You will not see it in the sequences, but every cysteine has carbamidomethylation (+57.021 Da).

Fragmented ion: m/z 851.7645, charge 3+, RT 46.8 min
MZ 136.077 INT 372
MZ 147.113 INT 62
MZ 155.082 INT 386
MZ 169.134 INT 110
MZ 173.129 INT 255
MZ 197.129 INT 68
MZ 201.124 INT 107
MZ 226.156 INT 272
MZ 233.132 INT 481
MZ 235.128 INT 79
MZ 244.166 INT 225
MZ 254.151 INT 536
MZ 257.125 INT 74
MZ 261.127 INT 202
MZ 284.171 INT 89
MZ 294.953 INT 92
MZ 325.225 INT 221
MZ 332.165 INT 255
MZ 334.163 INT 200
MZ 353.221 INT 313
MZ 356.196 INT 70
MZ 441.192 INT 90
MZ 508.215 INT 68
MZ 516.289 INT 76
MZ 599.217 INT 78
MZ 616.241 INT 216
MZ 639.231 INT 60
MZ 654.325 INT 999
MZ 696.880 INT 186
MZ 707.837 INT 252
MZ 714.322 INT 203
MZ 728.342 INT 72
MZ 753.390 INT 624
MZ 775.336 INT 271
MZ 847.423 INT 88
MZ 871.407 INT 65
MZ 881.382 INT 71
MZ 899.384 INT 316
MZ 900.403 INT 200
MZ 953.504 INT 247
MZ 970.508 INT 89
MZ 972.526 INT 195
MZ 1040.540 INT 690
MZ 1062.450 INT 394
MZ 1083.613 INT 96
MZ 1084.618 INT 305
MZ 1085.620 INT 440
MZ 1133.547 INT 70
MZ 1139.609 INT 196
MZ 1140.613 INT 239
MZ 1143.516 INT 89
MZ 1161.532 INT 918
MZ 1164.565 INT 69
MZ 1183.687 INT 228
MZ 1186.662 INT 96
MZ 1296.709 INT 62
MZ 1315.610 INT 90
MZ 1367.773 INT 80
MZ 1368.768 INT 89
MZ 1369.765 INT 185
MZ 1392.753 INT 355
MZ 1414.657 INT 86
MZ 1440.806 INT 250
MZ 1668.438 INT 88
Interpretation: PGMSENPSVYVPGVVSTVVPDSAHK
ID confidence: 99%
Mods: none
Cleavages seen: 13 of 24
Protein match: Splicing factor U2AF 65 kDa subunit (U2AF2, P26368)
Location: 236-260
Taxon: Homo sapiens
Explained peaks: 147.113 y1; 284.171 y2; 654.325 y6; 753.390 y7; 953.504 y9; 1040.540 y10; 1139.609 y11; 1392.753 y14; 696.880 y14^2; 155.082 b2; 616.241 b6; 899.384 b9; 1062.450 b10; 1161.532 b11; 1315.610 b13; 1414.657 b14; 599.217 b6-NH3; 881.382 b9-H2O; 1143.516 b11-H2O; 871.407 a9; 169.134 int. VP-CO; 173.129 int. TV-CO; 197.129 int. VP; 201.124 int. TV; 254.151 int. VPG; 353.221 int. VPGV; 508.215 int. PDSAH; 136.077 imm Y; 1140.613 y11 iso1

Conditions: Sample: Homo sapiens. For these spectra the fragmentation method was HCD.